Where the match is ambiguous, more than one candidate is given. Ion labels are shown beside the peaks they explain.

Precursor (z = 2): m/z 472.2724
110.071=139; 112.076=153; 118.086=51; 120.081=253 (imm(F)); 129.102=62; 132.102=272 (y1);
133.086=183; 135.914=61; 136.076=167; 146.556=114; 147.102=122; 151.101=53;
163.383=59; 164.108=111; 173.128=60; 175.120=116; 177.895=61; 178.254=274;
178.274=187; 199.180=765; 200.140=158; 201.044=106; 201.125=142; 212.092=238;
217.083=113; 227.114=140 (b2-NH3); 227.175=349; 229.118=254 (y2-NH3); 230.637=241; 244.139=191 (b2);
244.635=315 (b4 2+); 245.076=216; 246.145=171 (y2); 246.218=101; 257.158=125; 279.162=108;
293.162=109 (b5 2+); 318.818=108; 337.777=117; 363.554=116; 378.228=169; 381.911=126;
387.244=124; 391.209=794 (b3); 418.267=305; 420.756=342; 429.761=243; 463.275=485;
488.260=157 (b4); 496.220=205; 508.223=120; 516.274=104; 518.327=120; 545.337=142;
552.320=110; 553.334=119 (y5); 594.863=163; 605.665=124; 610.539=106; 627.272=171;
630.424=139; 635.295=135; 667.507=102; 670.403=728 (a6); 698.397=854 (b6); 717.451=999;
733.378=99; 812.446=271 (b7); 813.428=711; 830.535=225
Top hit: SRFPPLNL - very high, 99%
Modifications: none
Chemical formula: C44H70N12O11
Mass error: +1.6 ppm
Matched intensity: 31%
Backbone bonds with an ion: 6 of 7
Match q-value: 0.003
Protein: Genetic suppressor element 1 (GSE1, Q14687)
Position in protein: 194-201
Taxon: Homo sapiens
Neutral mass: 942.530 Da
Stretches of unproven order: S1-R2

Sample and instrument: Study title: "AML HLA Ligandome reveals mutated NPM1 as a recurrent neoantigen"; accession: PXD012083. Taxonomy: Homo sapiens. Conditions of this sample: clinical group: acute myeloid leukemia; extract: HLA-bound peptides (immunoprecipitation). The peptides under study were measured in the absence of a protease digestion step. Fragmented by HCD.